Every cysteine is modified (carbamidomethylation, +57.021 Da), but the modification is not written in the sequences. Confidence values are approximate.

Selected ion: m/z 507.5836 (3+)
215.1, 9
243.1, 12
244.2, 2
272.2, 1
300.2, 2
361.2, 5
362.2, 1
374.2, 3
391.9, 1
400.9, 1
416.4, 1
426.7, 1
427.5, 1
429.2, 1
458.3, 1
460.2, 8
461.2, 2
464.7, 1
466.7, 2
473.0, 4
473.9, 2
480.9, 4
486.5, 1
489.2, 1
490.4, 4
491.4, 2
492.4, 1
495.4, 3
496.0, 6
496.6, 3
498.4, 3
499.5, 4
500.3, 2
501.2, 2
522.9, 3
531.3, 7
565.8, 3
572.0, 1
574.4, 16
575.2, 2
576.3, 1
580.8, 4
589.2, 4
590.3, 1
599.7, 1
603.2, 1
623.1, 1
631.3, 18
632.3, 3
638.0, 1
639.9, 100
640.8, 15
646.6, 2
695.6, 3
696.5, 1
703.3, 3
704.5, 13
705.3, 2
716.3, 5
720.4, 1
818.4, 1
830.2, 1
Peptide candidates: {"LEMMANKNEVWR": "99%"}
Chemical formula: C65H105N19O19S2 | Error: +0.9 ppm | Matched intensity: 59% | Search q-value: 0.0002 | Order not shown by the fragments: M4-N8, W11-R12
Annotated peaks: y10++ 639.9, y9++ 574.4, y11++ 704.5, b2 243.1, a2 215.1, y3 460.2, b9++ 531.3, y2 361.2, y4 589.2, b10++ 580.8, b3 374.2, y3 iso1 461.2, y2 iso1 362.2, y4 iso1 590.3

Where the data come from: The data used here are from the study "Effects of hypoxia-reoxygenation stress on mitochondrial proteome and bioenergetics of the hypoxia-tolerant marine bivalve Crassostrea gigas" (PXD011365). Organism(s): Magallana gigas. Experimental condition: material: gill mitochondria; extract: phosphoprotein-enriched mitochondrial proteins. Cleaved with trypsin. MS2 resolution: low (0.5 m/z tolerance).